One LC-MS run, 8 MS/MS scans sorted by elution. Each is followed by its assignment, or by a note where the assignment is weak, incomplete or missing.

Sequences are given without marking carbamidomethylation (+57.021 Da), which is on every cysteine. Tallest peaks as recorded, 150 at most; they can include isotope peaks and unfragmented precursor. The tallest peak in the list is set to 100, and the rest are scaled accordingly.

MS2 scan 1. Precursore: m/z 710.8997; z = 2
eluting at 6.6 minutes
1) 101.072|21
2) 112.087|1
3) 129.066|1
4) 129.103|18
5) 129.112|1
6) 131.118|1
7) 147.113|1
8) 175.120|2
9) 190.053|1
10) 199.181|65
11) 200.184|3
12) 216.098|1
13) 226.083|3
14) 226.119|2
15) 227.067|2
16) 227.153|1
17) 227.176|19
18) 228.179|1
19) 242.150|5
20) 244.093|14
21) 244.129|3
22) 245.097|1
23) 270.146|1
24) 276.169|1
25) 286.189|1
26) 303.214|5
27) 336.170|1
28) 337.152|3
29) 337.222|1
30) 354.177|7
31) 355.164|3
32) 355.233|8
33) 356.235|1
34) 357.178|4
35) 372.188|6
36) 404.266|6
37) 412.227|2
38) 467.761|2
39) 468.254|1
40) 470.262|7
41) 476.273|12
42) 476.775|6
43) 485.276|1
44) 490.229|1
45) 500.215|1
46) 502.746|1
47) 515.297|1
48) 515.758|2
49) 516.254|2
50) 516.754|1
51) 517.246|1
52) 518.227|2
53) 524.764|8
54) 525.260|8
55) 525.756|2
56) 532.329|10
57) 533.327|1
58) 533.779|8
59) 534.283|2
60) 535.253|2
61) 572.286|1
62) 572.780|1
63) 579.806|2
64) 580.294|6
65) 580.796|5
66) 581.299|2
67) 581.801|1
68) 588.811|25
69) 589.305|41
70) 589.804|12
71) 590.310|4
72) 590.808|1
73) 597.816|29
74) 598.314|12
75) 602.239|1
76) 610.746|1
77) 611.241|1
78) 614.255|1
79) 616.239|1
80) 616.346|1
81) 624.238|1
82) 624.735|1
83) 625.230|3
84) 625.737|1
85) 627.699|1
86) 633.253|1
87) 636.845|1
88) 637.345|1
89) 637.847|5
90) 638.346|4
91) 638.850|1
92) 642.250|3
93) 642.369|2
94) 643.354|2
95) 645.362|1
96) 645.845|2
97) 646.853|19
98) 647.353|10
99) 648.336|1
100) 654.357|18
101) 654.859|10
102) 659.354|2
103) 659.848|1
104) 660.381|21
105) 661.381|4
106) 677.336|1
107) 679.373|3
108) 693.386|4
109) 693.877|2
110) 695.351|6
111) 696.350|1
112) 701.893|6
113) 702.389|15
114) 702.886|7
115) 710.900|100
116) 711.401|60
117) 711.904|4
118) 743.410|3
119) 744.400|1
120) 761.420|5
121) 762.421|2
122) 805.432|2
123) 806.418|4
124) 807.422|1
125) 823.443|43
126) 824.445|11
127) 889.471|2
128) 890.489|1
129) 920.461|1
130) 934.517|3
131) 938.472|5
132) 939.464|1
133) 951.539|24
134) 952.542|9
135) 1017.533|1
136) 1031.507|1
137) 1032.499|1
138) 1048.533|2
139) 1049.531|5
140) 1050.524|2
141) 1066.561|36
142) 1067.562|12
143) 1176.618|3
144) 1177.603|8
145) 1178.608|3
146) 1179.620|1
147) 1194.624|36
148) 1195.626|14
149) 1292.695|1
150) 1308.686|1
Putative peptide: LIQDKYQQTRK (prob. 99%)
Monoisotopic mass: 1419.7834 Da
Error: +1.0 ppm
Annotated peaks: 101.072 imm Q; 112.087 imm R-NH3; 129.103 y1-H2O; 147.113 y1; 199.181 a2; 200.184 a2 isotope; 216.098 int(QD-CO); 227.176 b2; 228.179 b2 isotope; 242.150 int(IQ); 244.093 int(QD); 244.129 int(DK); 245.097 int(QD) isotope; 286.189 y2-NH3; 303.214 y2; 337.222 b3-H2O; 355.233 b3; 356.235 b3 isotope; 357.178 int(IQD); 372.188 int(QDK); 404.266 y3; 412.227 y6^2+; 467.761 y7-NH3^2+; 470.262 b4; 476.273 y7^2+; 476.775 y7^2+ isotope; 515.297 y4-NH3; 535.253 int(QDKY); 588.811 y9-H2O^2+; 589.305 y9-NH3^2+; 589.804 y9-NH3^2+ isotope; 590.310 y9-NH3^2+ 2nd isotope; 590.808 y9-NH3^2+ 3rd isotope; 597.816 y9^2+; 598.314 y9^2+ isotope; 637.847 b10^2+; 638.346 b10^2+ isotope; 638.850 b10^2+ 2nd isotope; 642.369 y5-H2O; 643.354 y5-NH3; 645.845 y10-NH3^2+; 654.357 y10^2+; 654.859 y10^2+ isotope; 660.381 y5; 661.381 y5 isotope; 701.893 prec-H2O^2+; 702.389 prec-NH3^2+; 702.886 prec-NH3^2+ isotope; 710.900 prec^2+; 711.401 prec^2+ isotope; 711.904 prec^2+ 2nd isotope; 743.410 b6-H2O; 744.400 b6-NH3; 761.420 b6; 762.421 b6 isotope; 805.432 y6-H2O; 806.418 y6-NH3; 807.422 y6-NH3 isotope; 823.443 y6; 824.445 y6 isotope; 889.471 b7; 934.517 y7-NH3; 951.539 y7; 952.542 y7 isotope; 1017.533 b8; 1049.531 y8-NH3; 1066.561 y8; 1067.562 y8 isotope; 1176.618 y9-H2O; 1177.603 y9-NH3; 1178.608 y9-NH3 isotope; 1179.620 y9-NH3 2nd isotope; 1194.624 y9; 1195.626 y9 isotope

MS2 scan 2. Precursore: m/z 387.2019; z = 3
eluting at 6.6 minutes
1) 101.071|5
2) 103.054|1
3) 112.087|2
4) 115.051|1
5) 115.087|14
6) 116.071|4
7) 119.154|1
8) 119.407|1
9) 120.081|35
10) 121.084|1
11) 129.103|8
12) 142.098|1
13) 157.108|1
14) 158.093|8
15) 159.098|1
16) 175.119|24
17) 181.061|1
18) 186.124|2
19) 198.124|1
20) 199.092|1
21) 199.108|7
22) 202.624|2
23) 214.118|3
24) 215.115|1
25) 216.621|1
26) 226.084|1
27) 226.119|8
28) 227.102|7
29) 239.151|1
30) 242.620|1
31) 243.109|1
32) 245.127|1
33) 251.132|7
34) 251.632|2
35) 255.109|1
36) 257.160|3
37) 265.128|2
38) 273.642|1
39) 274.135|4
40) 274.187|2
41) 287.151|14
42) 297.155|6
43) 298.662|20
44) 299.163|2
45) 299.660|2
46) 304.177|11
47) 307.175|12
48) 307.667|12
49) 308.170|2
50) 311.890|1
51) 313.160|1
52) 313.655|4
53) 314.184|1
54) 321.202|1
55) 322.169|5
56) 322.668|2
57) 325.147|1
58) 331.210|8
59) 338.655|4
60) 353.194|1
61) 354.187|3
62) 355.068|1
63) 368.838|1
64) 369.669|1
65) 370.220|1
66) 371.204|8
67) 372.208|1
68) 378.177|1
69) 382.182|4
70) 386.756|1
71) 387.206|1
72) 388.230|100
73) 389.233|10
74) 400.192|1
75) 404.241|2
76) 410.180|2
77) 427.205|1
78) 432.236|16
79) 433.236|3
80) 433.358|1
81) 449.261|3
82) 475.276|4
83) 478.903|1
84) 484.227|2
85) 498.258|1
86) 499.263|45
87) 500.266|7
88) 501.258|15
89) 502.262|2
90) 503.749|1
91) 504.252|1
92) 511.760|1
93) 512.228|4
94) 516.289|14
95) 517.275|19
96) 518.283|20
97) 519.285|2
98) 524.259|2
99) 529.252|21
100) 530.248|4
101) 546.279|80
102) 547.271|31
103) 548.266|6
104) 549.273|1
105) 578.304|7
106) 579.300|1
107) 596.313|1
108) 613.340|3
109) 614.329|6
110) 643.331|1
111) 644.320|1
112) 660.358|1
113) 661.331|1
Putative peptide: FRQNPQ[+0.9840]GGVR (prob. 80%); or FRQNPQGGVR as its M+1 isotope (prob. 10%); or FRQN[+0.9840]PQGGVR (prob. 5%)
Annotated peaks for the first candidate: 101.071 imm Q; 112.087 imm R-NH3; 115.051 int(GG); 120.081 imm F; 121.084 imm F isotope; 157.108 y1-H2O; 158.093 y1-NH3; 159.098 y1-NH3 isotope; 175.119 y1; 199.108 int(PQ[+0.9840]-CO); 214.118 int(GGV); 215.115 int(QN-CO); 216.621 b3^2+; 227.102 int(PQ[+0.9840]); 243.109 int(QN); 257.160 y2-NH3; 265.128 b4-NH3^2+; 273.642 b4^2+; 274.187 y2; 287.151 b2-NH3; 304.177 b2; 307.667 y6^2+; 308.170 y6^2+ isotope; 313.160 b5-H2O^2+; 313.655 b5-NH3^2+; 314.184 y3-NH3; 322.169 b5^2+; 322.668 b5^2+ isotope; 331.210 y3; 370.220 y4-H2O; 371.204 y4-NH3; 372.208 y4-NH3 isotope; 378.177 b6-NH3^2+; 387.206 prec^3+; 404.241 a3; 432.236 b3; 433.236 b3 isotope; 498.258 y9-NH3^2+; 517.275 y5; 518.283 a4; 519.285 a4 isotope; 529.252 b4-NH3; 546.279 b4; 614.329 y6; 643.331 b5

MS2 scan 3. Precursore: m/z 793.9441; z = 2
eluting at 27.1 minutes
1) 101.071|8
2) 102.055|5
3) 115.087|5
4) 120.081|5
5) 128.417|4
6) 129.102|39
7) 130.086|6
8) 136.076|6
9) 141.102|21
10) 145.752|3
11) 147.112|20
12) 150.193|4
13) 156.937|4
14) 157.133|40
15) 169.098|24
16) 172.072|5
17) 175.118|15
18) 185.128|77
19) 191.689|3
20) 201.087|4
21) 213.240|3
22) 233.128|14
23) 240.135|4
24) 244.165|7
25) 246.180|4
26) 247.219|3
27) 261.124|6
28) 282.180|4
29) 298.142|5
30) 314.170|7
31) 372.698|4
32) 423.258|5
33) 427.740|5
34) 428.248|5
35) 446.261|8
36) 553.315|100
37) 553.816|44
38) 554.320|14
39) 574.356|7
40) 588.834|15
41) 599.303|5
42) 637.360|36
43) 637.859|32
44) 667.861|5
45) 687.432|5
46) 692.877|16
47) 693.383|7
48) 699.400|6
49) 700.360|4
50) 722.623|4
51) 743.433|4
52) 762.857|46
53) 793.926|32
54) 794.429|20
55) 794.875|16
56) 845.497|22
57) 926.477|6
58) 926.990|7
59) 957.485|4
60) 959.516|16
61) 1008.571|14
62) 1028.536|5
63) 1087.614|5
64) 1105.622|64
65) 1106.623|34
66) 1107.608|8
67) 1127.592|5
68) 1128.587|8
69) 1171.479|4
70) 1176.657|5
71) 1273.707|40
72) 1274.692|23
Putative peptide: LAQ[+0.9840]PAPYSAIKEAVK (prob. 99%)
Monoisotopic mass: 1585.8716 Da
Error: +1.3 ppm
Annotated peaks: 102.055 imm E; 129.102 y1-H2O; 130.086 y1-NH3; 136.076 imm Y; 141.102 int(PA-CO); 147.112 y1; 157.133 a2; 169.098 int(PA); 185.128 b2; 201.087 int(AQ[+0.9840]); 233.128 int(PY-CO); 246.180 y2; 261.124 int(PY); 314.170 b3; 423.258 y8^2+; 428.248 y4-H2O; 446.261 y4; 553.315 y10^2+; 553.816 y10^2+ isotope; 554.320 y10^2+ 2nd isotope; 574.356 y5; 588.834 y11^2+; 637.360 y12^2+; 637.859 y12^2+ isotope; 687.432 y6; 692.877 y13-H2O^2+; 693.383 y13-H2O^2+ isotope; 845.497 y8; 1008.571 y9; 1087.614 y10-H2O; 1105.622 y10; 1106.623 y10 isotope; 1176.657 y11; 1273.707 y12

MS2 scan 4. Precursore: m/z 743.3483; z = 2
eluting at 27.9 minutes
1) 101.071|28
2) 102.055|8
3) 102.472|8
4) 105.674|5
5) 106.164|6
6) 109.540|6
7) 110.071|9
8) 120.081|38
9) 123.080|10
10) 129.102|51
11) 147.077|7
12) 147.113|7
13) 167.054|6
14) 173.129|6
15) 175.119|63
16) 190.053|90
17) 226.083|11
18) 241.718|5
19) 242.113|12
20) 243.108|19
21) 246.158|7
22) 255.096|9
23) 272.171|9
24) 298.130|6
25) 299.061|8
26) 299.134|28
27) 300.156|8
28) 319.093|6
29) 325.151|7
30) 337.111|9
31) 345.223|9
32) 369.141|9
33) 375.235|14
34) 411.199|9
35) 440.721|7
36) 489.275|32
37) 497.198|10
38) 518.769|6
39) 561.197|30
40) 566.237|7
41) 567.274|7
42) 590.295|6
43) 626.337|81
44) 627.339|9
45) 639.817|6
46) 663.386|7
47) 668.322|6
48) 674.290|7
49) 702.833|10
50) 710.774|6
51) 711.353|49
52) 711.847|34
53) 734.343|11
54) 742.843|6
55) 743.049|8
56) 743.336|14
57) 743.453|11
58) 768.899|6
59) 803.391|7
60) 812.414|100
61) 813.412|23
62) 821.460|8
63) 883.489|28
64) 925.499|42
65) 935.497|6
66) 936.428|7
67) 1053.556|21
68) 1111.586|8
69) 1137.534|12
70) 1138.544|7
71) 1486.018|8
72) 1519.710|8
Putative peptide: [+42.0106]-M[+15.9949]ENQLWHNTVR (prob. 99%)
Monoisotopic mass: 1484.6830 Da
Error: -0.7 ppm
Annotated peaks: 101.071 imm Q; 102.055 imm E; 110.071 imm H; 175.119 y1; 190.053 b1; 243.108 int(NQ); 255.096 b2-CH4SO; 319.093 b2; 369.141 b3-CH4SO; 375.235 y3; 489.275 y4; 497.198 b4-CH4SO; 518.769 y8-NH3^2+; 561.197 b4; 626.337 y5; 627.339 y5 isotope; 639.817 y10-H2O^2+; 711.353 prec-CH4SO^2+; 734.343 prec-H2O^2+; 812.414 y6; 813.412 y6 isotope; 925.499 y7; 1053.556 y8

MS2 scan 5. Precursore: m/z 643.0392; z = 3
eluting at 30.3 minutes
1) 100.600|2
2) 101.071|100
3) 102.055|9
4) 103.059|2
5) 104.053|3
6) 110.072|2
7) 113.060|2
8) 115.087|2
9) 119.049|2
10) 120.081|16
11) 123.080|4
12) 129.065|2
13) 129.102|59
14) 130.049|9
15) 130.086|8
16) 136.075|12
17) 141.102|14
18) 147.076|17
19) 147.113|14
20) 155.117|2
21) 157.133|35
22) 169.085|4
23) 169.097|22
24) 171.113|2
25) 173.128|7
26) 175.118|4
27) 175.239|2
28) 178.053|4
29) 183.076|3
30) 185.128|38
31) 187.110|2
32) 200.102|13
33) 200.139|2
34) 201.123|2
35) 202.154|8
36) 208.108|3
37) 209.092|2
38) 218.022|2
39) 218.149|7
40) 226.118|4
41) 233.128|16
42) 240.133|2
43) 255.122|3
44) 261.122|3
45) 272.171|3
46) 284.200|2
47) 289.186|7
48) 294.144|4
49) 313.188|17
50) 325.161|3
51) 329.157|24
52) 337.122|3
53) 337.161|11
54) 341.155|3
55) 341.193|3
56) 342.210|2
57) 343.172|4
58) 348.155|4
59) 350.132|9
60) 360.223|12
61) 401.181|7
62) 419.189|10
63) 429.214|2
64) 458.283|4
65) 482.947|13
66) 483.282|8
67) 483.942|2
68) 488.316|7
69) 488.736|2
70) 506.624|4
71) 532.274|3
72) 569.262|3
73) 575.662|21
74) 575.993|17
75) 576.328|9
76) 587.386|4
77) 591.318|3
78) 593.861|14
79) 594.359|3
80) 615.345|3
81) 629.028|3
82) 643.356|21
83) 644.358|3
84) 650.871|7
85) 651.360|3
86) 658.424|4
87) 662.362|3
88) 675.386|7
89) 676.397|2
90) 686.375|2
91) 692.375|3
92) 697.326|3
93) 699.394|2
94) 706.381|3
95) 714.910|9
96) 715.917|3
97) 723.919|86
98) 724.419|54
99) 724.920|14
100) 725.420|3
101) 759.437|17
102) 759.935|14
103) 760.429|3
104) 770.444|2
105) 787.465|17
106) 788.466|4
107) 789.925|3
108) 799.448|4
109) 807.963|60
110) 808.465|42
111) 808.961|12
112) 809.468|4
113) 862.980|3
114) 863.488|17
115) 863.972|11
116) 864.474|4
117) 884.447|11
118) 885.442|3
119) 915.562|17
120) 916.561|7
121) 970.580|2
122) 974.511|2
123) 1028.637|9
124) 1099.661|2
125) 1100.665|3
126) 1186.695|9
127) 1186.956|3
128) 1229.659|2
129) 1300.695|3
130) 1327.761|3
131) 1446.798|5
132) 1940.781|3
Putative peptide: LAQPAPYSAIKEAVKAAAK (prob. 99%)
Monoisotopic mass: 1926.0938 Da
Error: +1.0 ppm
Annotated peaks: 101.071 imm Q; 102.055 imm E; 103.059 imm E isotope; 129.102 y1-H2O; 130.086 y1-NH3; 136.075 imm Y; 141.102 int(PA-CO); 147.113 y1; 157.133 a2; 169.097 int(PA); 171.113 int(AV); 185.128 b2; 200.102 int(AQ); 200.139 y2-H2O; 201.123 y2-NH3; 218.149 y2; 226.118 int(QP); 233.128 int(PY-CO); 261.122 int(PY); 289.186 y3; 313.188 b3; 342.210 y4-H2O; 348.155 int(PYS); 360.223 y4; 419.189 int(APYS); 429.214 int(PAPY); 458.283 y9^2+; 488.316 y5; 532.274 int(PYSAI); 587.386 y6; 593.861 y12^2+; 594.359 y12^2+ isotope; 658.424 y7; 675.386 y13^2+; 714.910 y14-H2O^2+; 723.919 y14^2+; 724.419 y14^2+ isotope; 724.920 y14^2+ 2nd isotope; 725.420 y14^2+ 3rd isotope; 759.437 y15^2+; 759.935 y15^2+ isotope; 770.444 y8-NH3; 787.465 y8; 788.466 y8 isotope; 799.448 y16-NH3^2+; 807.963 y16^2+; 808.465 y16^2+ isotope; 808.961 y16^2+ 2nd isotope; 809.468 y16^2+ 3rd isotope; 862.980 y17-H2O^2+; 863.488 y17-NH3^2+; 915.562 y9; 916.561 y9 isotope; 1028.637 y10

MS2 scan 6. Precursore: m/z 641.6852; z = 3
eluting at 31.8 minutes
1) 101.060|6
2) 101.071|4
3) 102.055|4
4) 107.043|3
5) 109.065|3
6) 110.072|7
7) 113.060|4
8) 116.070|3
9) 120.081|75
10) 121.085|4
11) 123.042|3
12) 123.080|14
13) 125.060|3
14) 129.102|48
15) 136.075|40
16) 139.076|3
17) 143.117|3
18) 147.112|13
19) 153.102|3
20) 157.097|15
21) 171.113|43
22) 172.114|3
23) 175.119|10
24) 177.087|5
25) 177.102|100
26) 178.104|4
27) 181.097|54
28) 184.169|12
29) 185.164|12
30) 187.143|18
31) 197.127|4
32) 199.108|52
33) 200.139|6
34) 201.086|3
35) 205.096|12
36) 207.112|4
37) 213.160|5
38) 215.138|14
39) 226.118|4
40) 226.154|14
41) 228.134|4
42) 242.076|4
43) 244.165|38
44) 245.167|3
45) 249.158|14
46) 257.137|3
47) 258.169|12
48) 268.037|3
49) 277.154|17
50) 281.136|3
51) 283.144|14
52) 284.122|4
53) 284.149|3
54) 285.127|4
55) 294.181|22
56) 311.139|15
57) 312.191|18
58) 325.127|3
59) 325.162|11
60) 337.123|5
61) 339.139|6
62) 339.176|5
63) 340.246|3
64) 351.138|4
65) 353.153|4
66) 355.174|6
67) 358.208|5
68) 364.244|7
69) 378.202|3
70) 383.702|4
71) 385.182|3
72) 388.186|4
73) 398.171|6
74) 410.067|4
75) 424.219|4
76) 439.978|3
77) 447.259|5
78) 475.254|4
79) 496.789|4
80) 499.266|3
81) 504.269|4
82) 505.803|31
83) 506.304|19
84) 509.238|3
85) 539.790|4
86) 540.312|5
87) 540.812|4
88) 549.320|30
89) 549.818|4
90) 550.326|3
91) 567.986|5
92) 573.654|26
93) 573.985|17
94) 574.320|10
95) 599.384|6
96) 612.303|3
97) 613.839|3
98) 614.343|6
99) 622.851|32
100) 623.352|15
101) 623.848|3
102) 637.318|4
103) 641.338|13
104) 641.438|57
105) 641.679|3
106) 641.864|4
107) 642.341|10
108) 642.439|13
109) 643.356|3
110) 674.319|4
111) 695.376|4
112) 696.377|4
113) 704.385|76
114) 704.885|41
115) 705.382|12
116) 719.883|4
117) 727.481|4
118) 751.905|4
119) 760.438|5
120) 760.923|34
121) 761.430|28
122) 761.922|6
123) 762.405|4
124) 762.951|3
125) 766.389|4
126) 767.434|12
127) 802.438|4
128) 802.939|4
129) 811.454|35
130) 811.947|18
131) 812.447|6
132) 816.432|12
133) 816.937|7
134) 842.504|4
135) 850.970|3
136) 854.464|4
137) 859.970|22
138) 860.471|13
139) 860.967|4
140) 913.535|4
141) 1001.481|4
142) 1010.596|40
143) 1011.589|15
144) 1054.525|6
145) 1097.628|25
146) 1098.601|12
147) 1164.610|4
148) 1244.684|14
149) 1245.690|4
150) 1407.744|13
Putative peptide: GFPTIYFSPAN[+0.9840]KKLNPK (prob. 99%)
Monoisotopic mass: 1922.0302 Da
Error: +1.9 ppm
Annotated peaks: 120.081 imm F; 121.085 imm F isotope; 129.102 y1-H2O; 136.075 imm Y; 147.112 y1; 171.113 int(PT-CO); 172.114 int(PT-CO) isotope; 177.102 a2; 178.104 a2 isotope; 181.097 int(PT-H2O); 187.143 int(TI-CO); 197.127 int(TI-H2O); 199.108 int(PT); 200.139 int(LN-CO); 205.096 b2; 215.138 int(TI); 226.154 y2-H2O; 228.134 int(LN); 244.165 y2; 245.167 y2 isotope; 249.158 int(IY-CO); 277.154 int(IY); 283.144 int(YF-CO); 284.122 int(PAN[+0.9840]); 284.149 int(YF-CO) isotope; 294.181 int(PTI-H2O); 311.139 int(YF); 312.191 int(PTI); 358.208 y3; 364.244 y6^2+; 378.202 int(TIY); 385.182 b4-H2O; 398.171 int(YFS); 424.219 int(IYF); 475.254 int(PTIY); 505.803 y9^2+; 506.304 y9^2+ isotope; 540.312 y10-H2O^2+; 540.812 y10-H2O^2+ isotope; 549.320 y10^2+; 549.818 y10^2+ isotope; 573.654 y15^3+; 573.985 y15^3+ isotope; 574.320 y15^3+ 2nd isotope; 599.384 y5; 613.839 y11-H2O^2+; 614.343 y11-NH3^2+; 622.851 y11^2+; 623.352 y11^2+ isotope; 641.679 prec^3+; 695.376 y12-H2O^2+; 704.385 y12^2+; 704.885 y12^2+ isotope; 705.382 y12^2+ 2nd isotope; 727.481 y6; 760.923 y13^2+; 761.430 y13^2+ isotope; 802.438 y14-H2O^2+; 802.939 y14-H2O^2+ isotope; 811.454 y14^2+; 842.504 y7; 850.970 y15-H2O^2+; 859.970 y15^2+; 860.471 y15^2+ isotope; 860.967 y15^2+ 2nd isotope; 913.535 y8; 1010.596 y9; 1097.628 y10; 1244.684 y11; 1245.690 y11 isotope; 1407.744 y12

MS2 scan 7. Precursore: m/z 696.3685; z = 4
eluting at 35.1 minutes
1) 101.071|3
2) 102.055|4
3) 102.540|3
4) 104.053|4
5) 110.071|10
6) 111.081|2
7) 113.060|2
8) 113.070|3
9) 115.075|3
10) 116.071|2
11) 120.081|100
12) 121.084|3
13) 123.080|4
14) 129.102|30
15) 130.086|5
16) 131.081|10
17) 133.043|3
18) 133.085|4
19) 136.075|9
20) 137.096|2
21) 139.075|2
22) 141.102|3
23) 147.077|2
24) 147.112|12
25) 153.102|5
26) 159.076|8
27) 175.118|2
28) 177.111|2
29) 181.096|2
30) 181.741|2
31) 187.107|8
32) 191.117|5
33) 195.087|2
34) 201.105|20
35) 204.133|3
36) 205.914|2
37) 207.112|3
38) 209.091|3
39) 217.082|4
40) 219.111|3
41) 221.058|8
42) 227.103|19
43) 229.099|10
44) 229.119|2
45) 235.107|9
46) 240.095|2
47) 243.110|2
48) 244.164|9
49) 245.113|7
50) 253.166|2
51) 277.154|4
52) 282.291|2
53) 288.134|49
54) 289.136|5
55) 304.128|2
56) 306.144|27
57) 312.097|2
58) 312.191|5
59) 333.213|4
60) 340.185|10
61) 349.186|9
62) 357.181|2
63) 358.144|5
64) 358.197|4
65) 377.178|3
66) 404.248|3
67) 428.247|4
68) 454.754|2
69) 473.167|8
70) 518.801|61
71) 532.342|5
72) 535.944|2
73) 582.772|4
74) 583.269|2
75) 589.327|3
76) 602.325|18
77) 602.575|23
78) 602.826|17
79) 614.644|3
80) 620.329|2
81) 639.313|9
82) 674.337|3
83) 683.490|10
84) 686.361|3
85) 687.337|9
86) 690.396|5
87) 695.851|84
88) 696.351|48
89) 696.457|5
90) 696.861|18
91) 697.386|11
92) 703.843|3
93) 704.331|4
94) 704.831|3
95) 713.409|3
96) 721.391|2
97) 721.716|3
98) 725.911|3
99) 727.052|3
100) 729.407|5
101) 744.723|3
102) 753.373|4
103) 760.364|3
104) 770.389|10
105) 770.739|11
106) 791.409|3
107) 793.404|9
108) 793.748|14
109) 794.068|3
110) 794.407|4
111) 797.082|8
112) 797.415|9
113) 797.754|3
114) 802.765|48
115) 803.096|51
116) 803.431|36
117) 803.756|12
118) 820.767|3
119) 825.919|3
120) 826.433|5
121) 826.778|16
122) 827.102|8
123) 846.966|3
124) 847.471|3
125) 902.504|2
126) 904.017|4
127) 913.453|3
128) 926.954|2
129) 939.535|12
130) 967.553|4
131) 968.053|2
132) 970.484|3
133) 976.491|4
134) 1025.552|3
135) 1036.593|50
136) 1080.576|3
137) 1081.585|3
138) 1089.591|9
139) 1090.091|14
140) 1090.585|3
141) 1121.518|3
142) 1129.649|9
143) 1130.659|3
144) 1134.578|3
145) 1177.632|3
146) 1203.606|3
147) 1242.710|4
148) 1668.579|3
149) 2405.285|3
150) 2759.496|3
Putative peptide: ASFAPMEDKLNQAHLEVQQLKASVK (prob. 99%)
Monoisotopic mass: 2781.4483 Da
Error: -1.2 ppm
Annotated peaks: 101.071 imm Q; 102.055 imm E; 104.053 imm M; 110.071 imm H; 120.081 imm F; 121.084 imm F isotope; 129.102 y1-H2O; 130.086 y1-NH3; 131.081 a2; 147.112 y1; 159.076 b2; 288.134 b3-H2O; 289.136 b3-H2O isotope; 306.144 b3; 333.213 y3; 349.186 a4; 358.144 int(PME); 377.178 b4; 404.248 y4; 473.167 int(PMED); 532.342 y5; 690.396 y12^2+; 725.911 y13^2+; 793.748 b21^3+; 802.765 y21^3+; 803.096 y21^3+ isotope; 803.431 y21^3+ 2nd isotope; 826.433 y22^3+; 846.966 y15^2+; 847.471 y15^2+ isotope; 967.553 y17^2+; 968.053 y17^2+ isotope; 1080.576 y19-H2O^2+; 1089.591 y19^2+; 1090.091 y19^2+ isotope; 1090.585 y19^2+ 2nd isotope; 1129.649 y10; 1130.659 y10 isotope; 1242.710 y11

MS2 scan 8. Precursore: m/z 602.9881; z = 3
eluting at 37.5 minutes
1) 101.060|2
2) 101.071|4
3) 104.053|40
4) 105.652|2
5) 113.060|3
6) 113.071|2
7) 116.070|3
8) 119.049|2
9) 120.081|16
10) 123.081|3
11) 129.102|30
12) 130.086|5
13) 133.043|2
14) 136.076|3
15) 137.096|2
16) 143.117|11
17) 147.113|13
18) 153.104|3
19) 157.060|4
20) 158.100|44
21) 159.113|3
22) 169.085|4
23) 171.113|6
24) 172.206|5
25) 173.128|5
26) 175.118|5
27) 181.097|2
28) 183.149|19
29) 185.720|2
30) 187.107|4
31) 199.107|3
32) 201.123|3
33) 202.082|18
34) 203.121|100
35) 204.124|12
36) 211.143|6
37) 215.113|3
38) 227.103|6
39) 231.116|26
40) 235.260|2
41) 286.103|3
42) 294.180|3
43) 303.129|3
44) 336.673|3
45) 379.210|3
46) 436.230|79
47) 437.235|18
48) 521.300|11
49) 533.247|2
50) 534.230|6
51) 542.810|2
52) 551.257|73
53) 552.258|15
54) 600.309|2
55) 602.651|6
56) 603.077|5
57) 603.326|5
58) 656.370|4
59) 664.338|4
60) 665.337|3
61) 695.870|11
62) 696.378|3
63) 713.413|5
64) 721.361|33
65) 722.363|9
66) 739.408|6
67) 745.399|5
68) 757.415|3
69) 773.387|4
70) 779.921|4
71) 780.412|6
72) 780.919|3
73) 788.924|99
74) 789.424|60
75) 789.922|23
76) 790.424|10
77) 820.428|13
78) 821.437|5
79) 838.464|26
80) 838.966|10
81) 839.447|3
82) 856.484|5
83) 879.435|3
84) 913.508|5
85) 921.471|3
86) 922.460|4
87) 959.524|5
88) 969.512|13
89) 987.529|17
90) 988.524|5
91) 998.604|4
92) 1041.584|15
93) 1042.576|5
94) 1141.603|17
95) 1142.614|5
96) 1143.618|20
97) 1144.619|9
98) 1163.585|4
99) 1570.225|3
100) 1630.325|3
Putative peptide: MVSVARELTVGIN[+0.9840]GFGR (prob. 99%)
Monoisotopic mass: 1805.9458 Da
Error: -1.8 ppm
Annotated peaks: 104.053 imm M; 120.081 imm F; 143.117 int(VA-CO); 159.113 int(VS-CO); 171.113 int(VA); 173.128 int(TV-CO); 175.118 y1; 187.107 int(VS); 201.123 int(TV); 203.121 a2; 204.124 a2 isotope; 215.113 y2-NH3; 231.116 b2; 379.210 y3; 436.230 y4; 437.235 y4 isotope; 534.230 y5-NH3; 551.257 y5; 552.258 y5 isotope; 664.338 y6; 665.337 y6 isotope; 695.870 y13^2+; 721.361 y7; 722.363 y7 isotope; 745.399 y14^2+; 773.387 b7; 779.921 y15-H2O^2+; 780.412 y15-NH3^2+; 780.919 y15-NH3^2+ isotope; 788.924 y15^2+; 789.424 y15^2+ isotope; 789.922 y15^2+ 2nd isotope; 790.424 y15^2+ 3rd isotope; 820.428 y8; 821.437 y8 isotope; 838.464 y16^2+; 838.966 y16^2+ isotope; 921.471 y9; 969.512 b9-H2O; 987.529 b9; 988.524 b9 isotope; 1143.618 b11; 1144.619 b11 isotope; 1163.585 y11

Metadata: The sample derives from Homo sapiens. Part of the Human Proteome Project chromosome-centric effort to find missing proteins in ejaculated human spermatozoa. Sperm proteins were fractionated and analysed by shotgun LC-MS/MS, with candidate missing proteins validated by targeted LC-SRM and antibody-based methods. The protein sample was treated with trypsin for digestion. Fragmentation technique: HCD.